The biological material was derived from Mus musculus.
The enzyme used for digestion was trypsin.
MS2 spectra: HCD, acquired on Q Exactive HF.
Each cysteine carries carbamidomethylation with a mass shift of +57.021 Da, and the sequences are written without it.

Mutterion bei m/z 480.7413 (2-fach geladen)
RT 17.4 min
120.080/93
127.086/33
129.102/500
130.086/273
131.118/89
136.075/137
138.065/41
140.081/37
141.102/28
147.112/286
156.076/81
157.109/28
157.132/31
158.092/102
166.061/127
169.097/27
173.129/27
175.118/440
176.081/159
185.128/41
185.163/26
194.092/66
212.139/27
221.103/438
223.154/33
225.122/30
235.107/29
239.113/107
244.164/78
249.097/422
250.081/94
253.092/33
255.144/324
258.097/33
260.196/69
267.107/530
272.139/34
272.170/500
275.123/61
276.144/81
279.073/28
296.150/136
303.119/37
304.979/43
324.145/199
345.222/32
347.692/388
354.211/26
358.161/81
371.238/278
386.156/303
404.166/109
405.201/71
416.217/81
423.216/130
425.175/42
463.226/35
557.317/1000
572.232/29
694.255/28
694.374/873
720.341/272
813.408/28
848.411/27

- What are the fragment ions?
  157.11 → y_1-H2O
158.09 → y_1-NH3
175.12 → y_1
239.11 → a_2
249.10 → b_2-H2O
255.14 → y_2-NH3
267.11 → b_2
272.17 → y_2
275.12 → int. HH
296.15 → int. HW-CO
324.15 → int. HW
347.69 → y_5++
354.21 → y_3-NH3
371.24 → y_3
386.16 → b_3-H2O
404.17 → b_3
416.22 → y_6++
557.32 → y_4
572.23 → b_4-H2O
694.37 → y_5

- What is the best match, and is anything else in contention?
  - EHHWVPR (99%)

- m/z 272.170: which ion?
  Identity of m/z 272.170: y_2 - the last 2 residues (PR), charge 1+.

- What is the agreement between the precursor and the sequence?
  By calculation the m/z is 480.7436, which means an error of -4.7 ppm.